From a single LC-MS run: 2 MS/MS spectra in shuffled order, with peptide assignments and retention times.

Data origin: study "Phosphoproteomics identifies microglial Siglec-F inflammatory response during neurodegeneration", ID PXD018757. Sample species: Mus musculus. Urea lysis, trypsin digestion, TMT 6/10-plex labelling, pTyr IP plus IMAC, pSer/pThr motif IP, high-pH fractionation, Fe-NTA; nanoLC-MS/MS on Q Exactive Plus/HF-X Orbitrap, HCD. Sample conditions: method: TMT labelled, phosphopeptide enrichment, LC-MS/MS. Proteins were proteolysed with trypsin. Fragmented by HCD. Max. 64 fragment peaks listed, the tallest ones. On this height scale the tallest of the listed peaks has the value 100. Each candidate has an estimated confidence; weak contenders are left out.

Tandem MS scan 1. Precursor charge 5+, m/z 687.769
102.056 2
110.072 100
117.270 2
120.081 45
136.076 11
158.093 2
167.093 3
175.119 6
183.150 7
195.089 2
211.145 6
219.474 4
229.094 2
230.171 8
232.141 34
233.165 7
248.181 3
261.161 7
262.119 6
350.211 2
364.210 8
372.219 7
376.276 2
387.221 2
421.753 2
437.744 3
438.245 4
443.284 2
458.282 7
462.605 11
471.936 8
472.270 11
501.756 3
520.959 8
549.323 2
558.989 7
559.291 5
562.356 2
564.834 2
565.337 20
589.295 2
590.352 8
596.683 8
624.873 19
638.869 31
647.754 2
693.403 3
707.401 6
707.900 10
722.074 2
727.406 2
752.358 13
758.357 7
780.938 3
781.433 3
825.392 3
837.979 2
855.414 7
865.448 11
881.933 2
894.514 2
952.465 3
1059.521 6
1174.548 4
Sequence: (+229.16)-VDDK(+229.16)VNFHFILFNNVDGHLYELDGR - very strong
Peak identities: 110.072 is immonium H | 120.081 is immonium F | 232.141 is y2+ | 638.869 is b7++ | 565.337 is b6++ | 752.358 is y6+ | 136.076 is immonium Y | 865.448 is y7+ | 472.270 is b8+++ isotope | 707.900 is b8++ isotope | 520.959 is b9+++ | 471.936 is b8+++ | 230.171 is cleaved tag | 233.165 is internal FI-CO | 261.161 is internal FI | 707.401 is b8++ | 262.119 is internal NF | 175.119 is y1+ | 1059.521 is y9+ | 559.291 is b3+ | 1174.548 is y10+ | 781.433 is b9++ isotope | 501.756 is y8++ | 167.093 is internal GH-CO | 780.938 is b9++ | 589.295 is y5+ | 229.094 is internal NN | 102.056 is immonium E | 195.089 is internal GH | 158.093 is y1-NH3+
Eluted at 102.6 min

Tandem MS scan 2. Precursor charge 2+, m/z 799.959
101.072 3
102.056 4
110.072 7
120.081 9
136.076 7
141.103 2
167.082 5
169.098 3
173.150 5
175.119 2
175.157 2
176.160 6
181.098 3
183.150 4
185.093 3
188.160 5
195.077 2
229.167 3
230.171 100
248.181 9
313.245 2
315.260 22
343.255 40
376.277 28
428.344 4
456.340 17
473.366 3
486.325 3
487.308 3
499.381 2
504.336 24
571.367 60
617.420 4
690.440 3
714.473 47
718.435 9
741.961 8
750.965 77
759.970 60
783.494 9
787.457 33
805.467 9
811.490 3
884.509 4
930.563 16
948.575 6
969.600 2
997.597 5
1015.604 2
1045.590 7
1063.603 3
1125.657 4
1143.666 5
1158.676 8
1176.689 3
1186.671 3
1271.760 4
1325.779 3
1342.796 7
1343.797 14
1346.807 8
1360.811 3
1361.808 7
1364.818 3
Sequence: (+229.16)-LLDFS(+79.97)PIQK(+229.16) - very strong
Peak identities: 230.171 is cleaved tag | 750.965 is parent-H3PO4++ | 571.367 is b3+ | 714.473 is y4+ | 343.255 is b1+ | 787.457 is b5-H3PO4+ | 376.277 is y1+ | 504.336 is y2+ | 315.260 is a1+ | 456.340 is b2+ | 930.563 is y6-H3PO4+ | 783.494 is y5-H3PO4+ | 718.435 is b4+ | 120.081 is immonium F | 1158.676 is y8-H3PO4+ | 1045.590 is y7-H3PO4+ | 997.597 is b7-H3PO4+ | 1125.657 is b8-H3PO4+ | 884.509 is b6-H3PO4+ | 428.344 is a2+ | 617.420 is y3+ | 690.440 is a4+ | 101.072 is immonium Q | 487.308 is y2-NH3+ | 486.325 is y2-H2O+
Eluted at 87.3 min